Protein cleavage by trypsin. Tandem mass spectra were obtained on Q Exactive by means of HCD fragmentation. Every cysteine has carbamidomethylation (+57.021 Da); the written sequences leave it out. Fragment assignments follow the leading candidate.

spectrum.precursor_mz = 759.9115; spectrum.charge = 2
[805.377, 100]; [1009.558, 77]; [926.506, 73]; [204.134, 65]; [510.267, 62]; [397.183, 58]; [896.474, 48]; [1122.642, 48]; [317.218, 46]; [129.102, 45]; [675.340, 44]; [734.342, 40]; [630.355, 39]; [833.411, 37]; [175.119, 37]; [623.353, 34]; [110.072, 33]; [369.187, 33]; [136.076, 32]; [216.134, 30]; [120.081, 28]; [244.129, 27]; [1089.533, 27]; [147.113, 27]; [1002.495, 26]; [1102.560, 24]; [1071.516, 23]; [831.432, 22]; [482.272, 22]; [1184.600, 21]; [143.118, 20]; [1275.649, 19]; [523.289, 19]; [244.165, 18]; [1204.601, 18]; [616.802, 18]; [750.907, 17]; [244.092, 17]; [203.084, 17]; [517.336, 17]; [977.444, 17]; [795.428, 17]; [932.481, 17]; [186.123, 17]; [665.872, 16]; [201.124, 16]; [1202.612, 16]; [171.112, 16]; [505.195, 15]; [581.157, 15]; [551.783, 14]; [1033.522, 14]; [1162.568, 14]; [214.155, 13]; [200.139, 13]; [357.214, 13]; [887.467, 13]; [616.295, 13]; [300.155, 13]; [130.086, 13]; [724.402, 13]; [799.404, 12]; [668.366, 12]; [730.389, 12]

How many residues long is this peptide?
14 residues in total.

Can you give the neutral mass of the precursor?
Taking the proton mass 1.00728 off the m/z and then multiplying by 2 gives 1517.808 Da.

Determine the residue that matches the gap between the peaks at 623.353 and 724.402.
A gap of 101.049 fits threonine (T), residue mass 101.048.

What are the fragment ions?
ion	m/z
y1	147.113
y2	204.134
y3	317.218
y5	517.336
y7	795.428
y8	896.474
y9	1009.558
y10	1122.642
y11 2+	630.355
y12 2+	665.872
b4	397.183
b5	510.267
b6	623.353
b7	724.402
b8	887.467
b9	1002.495
b10	1089.533
b11	1202.612
y1-H2O	129.102
y1-NH3	130.086
y2-H2O	186.123
b10-H2O	1071.516
b11-H2O	1184.600
a4	369.187
a5	482.272
precursor-H2O 2+	750.907
LG-CO internal	143.118
LG internal	171.112
SI internal	201.124
imm H	110.072
imm Y	136.076

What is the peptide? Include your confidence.
TSAHLLTYDSILGK
Conf.: high, 99%

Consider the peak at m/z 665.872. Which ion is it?
m/z 665.872 is y12 2+: the last 12 residues (AHLLTYDSILGK), charge 2+.

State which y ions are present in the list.
y1, y2, y3, y5, y7, y8, y9, y10, y11 and y12.